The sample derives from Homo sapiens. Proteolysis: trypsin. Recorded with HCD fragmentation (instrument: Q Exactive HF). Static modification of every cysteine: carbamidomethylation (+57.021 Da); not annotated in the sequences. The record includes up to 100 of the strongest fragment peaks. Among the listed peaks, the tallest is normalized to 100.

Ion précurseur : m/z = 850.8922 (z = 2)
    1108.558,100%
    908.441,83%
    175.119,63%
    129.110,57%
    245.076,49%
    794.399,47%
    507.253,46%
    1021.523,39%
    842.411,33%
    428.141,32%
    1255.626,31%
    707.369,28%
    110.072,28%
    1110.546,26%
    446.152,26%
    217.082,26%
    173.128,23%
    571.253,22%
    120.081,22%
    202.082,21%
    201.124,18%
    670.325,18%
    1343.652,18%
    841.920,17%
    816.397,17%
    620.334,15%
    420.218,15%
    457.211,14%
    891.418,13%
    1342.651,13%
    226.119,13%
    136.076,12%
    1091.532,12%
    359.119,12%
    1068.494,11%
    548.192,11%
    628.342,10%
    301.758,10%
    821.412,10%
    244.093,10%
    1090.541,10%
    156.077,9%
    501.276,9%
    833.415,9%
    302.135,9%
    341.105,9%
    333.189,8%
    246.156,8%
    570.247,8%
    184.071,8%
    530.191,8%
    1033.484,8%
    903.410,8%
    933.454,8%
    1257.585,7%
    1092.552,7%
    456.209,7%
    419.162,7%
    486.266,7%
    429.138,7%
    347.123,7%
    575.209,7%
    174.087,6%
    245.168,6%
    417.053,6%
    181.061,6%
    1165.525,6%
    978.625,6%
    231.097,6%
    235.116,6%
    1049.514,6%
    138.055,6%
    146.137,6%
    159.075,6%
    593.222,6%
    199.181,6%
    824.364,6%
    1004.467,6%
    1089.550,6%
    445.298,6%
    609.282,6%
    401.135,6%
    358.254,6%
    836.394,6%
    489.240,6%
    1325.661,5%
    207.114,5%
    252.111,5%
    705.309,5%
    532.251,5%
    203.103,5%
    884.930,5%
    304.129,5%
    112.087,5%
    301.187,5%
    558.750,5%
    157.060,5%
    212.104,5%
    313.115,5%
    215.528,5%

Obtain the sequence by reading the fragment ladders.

The precursor has m/z 850.8922 and charge 2+, which gives a neutral mass of 1699.770 Da.

y series read C-terminus first; origin at water plus a proton (19.018):
y1 175.119: +156.101 = R
y2 246.156: +71.037 = A
y3 333.189: +87.033 = S
y4 420.218: +87.029 = S
y5 507.253: +87.035 = S
y6 620.334: +113.081 = L/I
y7 707.369: +87.035 = S
y8 794.399: +87.030 = S
y9 908.441: +114.042 = N
y10 1021.523: +113.082 = L/I
y11 1108.558: +87.035 = S
y12 1255.626: +147.068 = F
y13 1342.651: +87.025 = S
Subtract the last y ion from the whole peptide (MH+): 358.13 = an open gap

Here is the b series, read from the N-terminus and starting from a proton (1.007):
b2 245.076: +244.069 = a gap, perhaps D + E, or M(+15.99) + P
b3 359.119: +114.043 = N
b4 446.152: +87.033 = S
b5 593.222: +147.070 = F

So far the sequence reads <gap 244.069>NSFSLNSSLSSSAR, with masses in place of the unread parts. L is written for L/I.

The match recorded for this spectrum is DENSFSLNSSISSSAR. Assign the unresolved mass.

244.069: DE, 244.070 by calculation
The peptide's calculated mass is 1699.765 Da.

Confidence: 99%
Labelled peaks: 112.09 -> immonium R-NH3; 120.08 -> immonium F; 159.08 -> int. SA; 173.13 -> int. SL-CO; 174.09 -> int. NS-CO; 175.12 -> y1; 184.07 -> int. NS-H2O; 201.12 -> int. SL; 202.08 -> int. NS; 217.08 -> a2; 244.09 -> int. EN; 245.08 -> b2; 246.16 -> y2; 333.19 -> y3; 341.11 -> b3-H2O; 359.12 -> b3; 420.22 -> y4; 428.14 -> b4-H2O; 446.15 -> b4; 489.24 -> y5-H2O; 507.25 -> y5; 575.21 -> b5-H2O; 593.22 -> b5; 620.33 -> y6; 707.37 -> y7; 794.40 -> y8; 891.42 -> y9-NH3; 908.44 -> y9; 1021.52 -> y10; 1090.54 -> y11-H2O; 1091.53 -> y11-NH3; 1108.56 -> y11; 1255.63 -> y12; 1342.65 -> y13; 1343.65 -> y13 13C